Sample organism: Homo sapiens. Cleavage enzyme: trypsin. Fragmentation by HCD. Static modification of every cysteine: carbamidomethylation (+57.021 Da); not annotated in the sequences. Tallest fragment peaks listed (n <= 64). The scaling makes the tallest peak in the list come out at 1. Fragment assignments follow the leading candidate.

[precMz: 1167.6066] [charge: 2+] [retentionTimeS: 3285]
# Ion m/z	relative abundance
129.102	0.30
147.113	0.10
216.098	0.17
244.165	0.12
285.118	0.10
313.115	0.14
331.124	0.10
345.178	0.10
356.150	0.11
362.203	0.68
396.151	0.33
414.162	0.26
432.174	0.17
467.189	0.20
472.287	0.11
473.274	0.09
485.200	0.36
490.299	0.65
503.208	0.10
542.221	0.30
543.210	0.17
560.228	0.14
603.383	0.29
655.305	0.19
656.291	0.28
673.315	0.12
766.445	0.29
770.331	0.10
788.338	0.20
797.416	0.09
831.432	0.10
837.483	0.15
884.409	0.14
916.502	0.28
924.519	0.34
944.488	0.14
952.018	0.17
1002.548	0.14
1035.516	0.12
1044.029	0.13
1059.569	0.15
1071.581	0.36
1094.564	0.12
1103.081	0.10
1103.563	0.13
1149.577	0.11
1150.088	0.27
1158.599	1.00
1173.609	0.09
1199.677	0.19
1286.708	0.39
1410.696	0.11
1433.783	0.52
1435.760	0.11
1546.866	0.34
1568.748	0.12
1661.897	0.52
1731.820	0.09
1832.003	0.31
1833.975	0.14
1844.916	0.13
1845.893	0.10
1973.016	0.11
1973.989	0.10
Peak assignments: 1158.599 is p-H2O++, 362.203 is y3+, 490.299 is y4+, 1661.897 is y14+, 1433.783 is y12+, 1286.708 is y11+, 1071.581 is y9+, 485.200 is b5-H2O+, 924.519 is y8+, 1546.866 is y13+, 1832.003 is y16+, 129.102 is y1-H2O+, 542.221 is b6-H2O+, 766.445 is y6+, 603.383 is y5+, 916.502 is y16++, 656.291 is b7-NH3+, 414.162 is b4-H2O+, 788.338 is b8+, 655.305 is b7-H2O+, 1199.677 is y10+, 952.018 is y17++, 216.098 is int. NT, 543.210 is b6-NH3+, 432.174 is b4+, 1059.569 is y19++, 837.483 is y7+, 884.409 is b9-NH3+, 560.228 is b6+, 313.115 is b3-H2O+, 1002.548 is y18++, 1044.029 is b19++, 1844.916 is b17+, 1035.516 is b19-NH3++, 1568.748 is b15+, 673.315 is b7+, 1094.564 is b20++, 1973.016 is b18+, 1410.696 is b13+, 472.287 is y4-H2O+, 503.208 is b5+, 770.331 is b8-H2O+, 345.178 is y3-NH3+, 1103.081 is y20++, 147.113 is y1+, 331.124 is b3+, 1731.820 is b16+, 473.274 is y4-NH3+
Matches:
1. ESNTAGIDIFSKFSAYIKNTK, 0.99
Mods: none | Chemical formula: C105H164N26O34 | Calculated monoisotopic mass: 2333.1903 Da | Intensity explained: 84% | Taxon: Homo sapiens | Measured neutral mass: 2333.199 Da | Residues the ladder does not order: none